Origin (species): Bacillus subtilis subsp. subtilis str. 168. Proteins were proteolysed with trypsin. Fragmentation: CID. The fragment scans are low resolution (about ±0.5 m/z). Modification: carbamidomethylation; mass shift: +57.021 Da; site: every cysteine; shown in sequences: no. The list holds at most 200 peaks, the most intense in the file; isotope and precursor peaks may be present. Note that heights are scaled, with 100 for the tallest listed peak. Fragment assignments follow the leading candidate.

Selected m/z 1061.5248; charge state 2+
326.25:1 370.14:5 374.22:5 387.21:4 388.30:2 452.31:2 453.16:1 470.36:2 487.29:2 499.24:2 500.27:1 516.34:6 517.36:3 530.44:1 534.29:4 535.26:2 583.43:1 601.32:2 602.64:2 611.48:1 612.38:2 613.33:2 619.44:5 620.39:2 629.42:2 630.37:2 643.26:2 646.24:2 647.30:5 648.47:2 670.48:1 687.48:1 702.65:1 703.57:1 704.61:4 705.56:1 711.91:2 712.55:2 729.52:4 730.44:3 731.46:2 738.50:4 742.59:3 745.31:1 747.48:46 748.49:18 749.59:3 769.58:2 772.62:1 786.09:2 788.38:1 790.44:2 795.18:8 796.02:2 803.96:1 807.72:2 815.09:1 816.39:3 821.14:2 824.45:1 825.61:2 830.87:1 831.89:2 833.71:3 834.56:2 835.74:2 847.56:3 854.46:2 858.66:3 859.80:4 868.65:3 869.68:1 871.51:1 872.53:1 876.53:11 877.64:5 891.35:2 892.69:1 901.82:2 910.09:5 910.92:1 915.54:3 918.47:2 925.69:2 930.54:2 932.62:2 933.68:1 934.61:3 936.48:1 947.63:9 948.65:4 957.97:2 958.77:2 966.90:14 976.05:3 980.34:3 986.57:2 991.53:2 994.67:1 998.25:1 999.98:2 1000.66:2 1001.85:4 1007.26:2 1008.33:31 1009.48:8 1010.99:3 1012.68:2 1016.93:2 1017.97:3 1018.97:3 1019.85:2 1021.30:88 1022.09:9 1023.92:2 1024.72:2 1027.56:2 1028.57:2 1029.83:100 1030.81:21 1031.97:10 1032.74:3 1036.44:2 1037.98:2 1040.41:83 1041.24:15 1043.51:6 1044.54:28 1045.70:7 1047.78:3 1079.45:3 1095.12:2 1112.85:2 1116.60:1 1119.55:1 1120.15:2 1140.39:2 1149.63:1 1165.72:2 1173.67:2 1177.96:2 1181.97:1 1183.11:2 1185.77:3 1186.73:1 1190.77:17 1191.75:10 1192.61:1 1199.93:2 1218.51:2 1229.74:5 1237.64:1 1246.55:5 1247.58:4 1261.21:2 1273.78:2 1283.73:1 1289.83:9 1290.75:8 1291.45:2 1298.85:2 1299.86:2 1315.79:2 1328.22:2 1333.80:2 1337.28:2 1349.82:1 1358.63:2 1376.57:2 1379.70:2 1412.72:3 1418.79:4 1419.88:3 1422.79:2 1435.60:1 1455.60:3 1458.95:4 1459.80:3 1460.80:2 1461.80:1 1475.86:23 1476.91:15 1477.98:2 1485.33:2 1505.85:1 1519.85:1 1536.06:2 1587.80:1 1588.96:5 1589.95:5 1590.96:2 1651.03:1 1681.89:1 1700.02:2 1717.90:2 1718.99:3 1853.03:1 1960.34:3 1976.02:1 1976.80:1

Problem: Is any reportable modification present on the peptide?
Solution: Yes. To report: carbamylation on the N-terminus and oxidation on M1.

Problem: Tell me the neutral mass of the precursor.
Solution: Neutral mass = 2 × (m/z − 1.00728) = 2121.035 Da.

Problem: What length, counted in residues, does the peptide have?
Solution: 18 residues.

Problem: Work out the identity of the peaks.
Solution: 374.22 = y3, 387.21 = b3-H2O, 470.36 = y4-NH3, 516.34 = b4-H2O, 517.36 = b4-H2O+i, 534.29 = b4, 619.44 = a5, 629.42 = b5-H2O, 647.30 = b5, 648.47 = b5+i, 704.61 = b6, 705.56 = b6+i, 747.48 = y6, 748.49 = y6+i, 795.18 = y14^2, 858.66 = y7-H2O, 876.53 = y7, 877.64 = y7+i, 932.62 = b8, 933.68 = b8+i, 947.63 = y8, 948.65 = y8+i, 966.90 = y17^2, 1044.54 = y9-NH3 or b9-NH3, 1190.77 = y10, 1191.75 = y10+i, 1229.74 = b11-NH3, 1246.55 = b11, 1247.58 = b11+i, 1289.83 = y11, 1290.75 = y11+i, 1358.63 = b12-NH3, 1418.79 = y12, 1419.88 = y12+i, 1475.86 = y13, 1476.91 = y13+i, 1588.96 = y14, 1589.95 = y14+i

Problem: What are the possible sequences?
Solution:
* (carb)-M(ox)LTEIGEVENAEPYIRAK 85%
* something else 15%

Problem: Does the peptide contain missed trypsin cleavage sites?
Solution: 1 left uncut: after R16.

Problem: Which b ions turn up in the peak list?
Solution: b4, b5, b6, b8 and b11.

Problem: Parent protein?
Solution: Citrate synthase 2 (citZ, P39120), residues 228 to 245.